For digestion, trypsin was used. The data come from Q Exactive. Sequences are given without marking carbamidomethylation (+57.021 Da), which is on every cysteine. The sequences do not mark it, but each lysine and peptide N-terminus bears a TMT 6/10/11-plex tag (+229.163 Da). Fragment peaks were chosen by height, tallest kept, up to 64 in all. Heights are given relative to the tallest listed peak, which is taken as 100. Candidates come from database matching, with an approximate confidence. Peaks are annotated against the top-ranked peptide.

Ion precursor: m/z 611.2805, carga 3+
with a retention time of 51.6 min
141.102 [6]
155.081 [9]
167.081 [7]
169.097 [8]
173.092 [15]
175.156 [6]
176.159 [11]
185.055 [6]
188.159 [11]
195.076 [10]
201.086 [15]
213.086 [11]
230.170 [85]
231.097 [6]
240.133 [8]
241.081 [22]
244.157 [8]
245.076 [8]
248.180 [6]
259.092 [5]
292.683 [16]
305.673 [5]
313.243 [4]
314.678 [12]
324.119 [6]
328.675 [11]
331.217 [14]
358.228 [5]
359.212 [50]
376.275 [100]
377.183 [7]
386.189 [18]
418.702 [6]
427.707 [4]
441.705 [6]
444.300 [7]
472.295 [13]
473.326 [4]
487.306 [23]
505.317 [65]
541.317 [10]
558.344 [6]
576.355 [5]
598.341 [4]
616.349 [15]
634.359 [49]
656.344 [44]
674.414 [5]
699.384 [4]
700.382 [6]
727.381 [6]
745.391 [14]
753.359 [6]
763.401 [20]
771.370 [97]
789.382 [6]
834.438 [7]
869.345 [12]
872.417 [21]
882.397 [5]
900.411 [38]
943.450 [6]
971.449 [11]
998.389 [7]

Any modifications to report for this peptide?
Yes. Modification(s): phosphorylation on S3.

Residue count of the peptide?
Residues: 11.

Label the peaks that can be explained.
EA-CO internal = 173.092, EA internal = 201.086, intact tag = 230.170, EE-CO internal = 231.097, EE-H2O internal = 241.081, y2-H2O^2 = 244.157, DE internal = 245.076, EE internal = 259.092, a1 = 331.217, b1 = 359.212, y1 = 376.275, a2 = 444.300, b2 = 472.295, y2-H2O = 487.306, y2 = 505.317, b3-H3PO4 = 541.317, y3-H2O = 616.349, y3 = 634.359, b4-H3PO4 = 656.344, y4-H2O = 745.391, y4 = 763.401, b5-H3PO4 = 771.370, y5 = 834.438, b5 = 869.345, b6-H3PO4 = 900.411, b7-H3PO4 = 971.449, b6 = 998.389

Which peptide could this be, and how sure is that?
* EIS(ph)DDEAEEEK (0.99)

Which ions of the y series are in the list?
y1, y2, y3, y4 and y5.

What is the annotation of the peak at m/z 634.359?
m/z 634.359, ion y3, the last 3 residues (EEK), charge 1+.

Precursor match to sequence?
Referenced to the computed m/z of 611.2799, the error is +1.0 ppm.